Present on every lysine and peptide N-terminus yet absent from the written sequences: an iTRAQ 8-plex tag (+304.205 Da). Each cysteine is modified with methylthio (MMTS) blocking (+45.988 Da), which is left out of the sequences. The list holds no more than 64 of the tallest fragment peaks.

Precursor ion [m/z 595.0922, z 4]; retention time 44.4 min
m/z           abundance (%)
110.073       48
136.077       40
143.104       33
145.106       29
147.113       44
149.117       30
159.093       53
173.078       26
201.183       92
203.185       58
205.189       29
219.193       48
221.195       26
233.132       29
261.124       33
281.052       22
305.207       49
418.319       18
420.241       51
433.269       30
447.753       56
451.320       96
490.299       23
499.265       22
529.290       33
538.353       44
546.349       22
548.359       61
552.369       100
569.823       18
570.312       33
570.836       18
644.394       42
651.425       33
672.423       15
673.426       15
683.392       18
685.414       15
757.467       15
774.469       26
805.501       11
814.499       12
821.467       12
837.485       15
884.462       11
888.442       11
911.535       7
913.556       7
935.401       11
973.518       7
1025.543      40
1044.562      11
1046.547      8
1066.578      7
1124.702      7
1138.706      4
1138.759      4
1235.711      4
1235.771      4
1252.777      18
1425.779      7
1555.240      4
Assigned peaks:
451.320	y1 +K
552.369	y2 +T
651.425	y3 +V
814.499	y4 +Y
911.535	y5 +P
433.269	b1 +Q
490.299	b2 +G
837.485	b5 +PLH
447.753	b6(2+) +G
1025.543	b7 +M
569.823	b8(2+) +L
683.392	b10(2+) +IN
570.312	b3-17
110.073	Imm-H
136.077	Imm-Y
Rank 1: QGPLHGMLINTPYVTK
Probability: 99%
PTMs: only the fixed ones; Formula: C94[13C]14H177N27[15N]2O28S; Calculated mass: 2376.3449 Da; Mass error: -2.2 ppm; Intensity explained: 33%; Bond coverage: 12 of 15; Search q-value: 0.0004; From protein: Acetyl-CoA carboxylase 1 (ACACA, Q13085); Organism: Homo sapiens

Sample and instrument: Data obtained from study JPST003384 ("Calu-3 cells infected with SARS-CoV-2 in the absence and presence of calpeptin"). Sampled organism(s): Homo sapiens. Conditions of this sample: strain: Calu-3; material: cells. Enzymatic digestion was performed using trypsin. The measurements were made on TripleTOF 5600.